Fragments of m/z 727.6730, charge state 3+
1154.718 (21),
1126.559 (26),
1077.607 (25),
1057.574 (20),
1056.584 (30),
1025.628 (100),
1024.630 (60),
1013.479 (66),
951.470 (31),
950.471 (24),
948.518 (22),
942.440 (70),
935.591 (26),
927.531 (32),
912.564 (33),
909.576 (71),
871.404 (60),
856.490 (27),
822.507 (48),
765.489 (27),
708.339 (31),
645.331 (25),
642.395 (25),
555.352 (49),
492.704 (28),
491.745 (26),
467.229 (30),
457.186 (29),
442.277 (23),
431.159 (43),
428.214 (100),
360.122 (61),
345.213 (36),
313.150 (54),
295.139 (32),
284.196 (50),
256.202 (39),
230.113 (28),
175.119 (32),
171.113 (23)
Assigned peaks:
175.119 → y1
360.122 → b3
431.159 → b4
708.339 → y6
871.404 → y7
942.440 → y8
1013.479 → y9
1126.559 → y10
First choice: [+27.9949]-AMEAPAAGDAAALAAYNNTFGR
Probability correct: 0.40
Not ruled out: none found
Measured neutral mass: 2179.997 Da

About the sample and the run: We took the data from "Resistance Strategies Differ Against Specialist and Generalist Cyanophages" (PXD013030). Sample conditions: organism: Synechococcus; treatment: cyanophage infection. The peptides come from proteins digested with trypsin. Acquisition: HCD on Q Exactive.